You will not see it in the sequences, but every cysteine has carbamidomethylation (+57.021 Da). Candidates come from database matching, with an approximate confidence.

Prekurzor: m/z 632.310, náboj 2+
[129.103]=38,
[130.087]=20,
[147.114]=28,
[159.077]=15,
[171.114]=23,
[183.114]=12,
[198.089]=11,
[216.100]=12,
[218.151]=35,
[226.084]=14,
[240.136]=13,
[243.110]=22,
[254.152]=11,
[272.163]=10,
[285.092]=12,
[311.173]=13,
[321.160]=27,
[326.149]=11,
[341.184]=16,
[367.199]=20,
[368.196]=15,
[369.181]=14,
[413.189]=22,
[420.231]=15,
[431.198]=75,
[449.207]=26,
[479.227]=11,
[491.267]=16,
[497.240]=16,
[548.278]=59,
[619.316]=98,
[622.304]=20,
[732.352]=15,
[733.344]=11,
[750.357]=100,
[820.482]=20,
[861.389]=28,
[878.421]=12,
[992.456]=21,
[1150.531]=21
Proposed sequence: IGTNQMAVCAKA (0.90)
Modified residues: only the fixed ones; Elemental formula: C51H90N16O17S2; Intensity explained: 60%; Bonds covered: 8 of 11; Protein's organism: Homo sapiens; Residues whose order the peaks leave open: V8-A10, K11-A12
Assigned peaks:
m/z 218.151: y2
m/z 548.278: y5
m/z 619.316: y6
m/z 750.357: y7
m/z 878.421: y8
m/z 992.456: y9
m/z 1150.531: y11
m/z 171.114: b2
m/z 272.163: b3
m/z 733.344: y7-17
m/z 861.389: y8-17
m/z 431.198: y8-17(2+)
m/z 254.152: b3-18
m/z 368.196: b4-18
m/z 369.181: b4-17
m/z 497.240: b5-17
m/z 159.077: int. GT
m/z 243.110: int. NQ

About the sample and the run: The sample was taken from Homo sapiens. Fragmentation was carried out by HCD.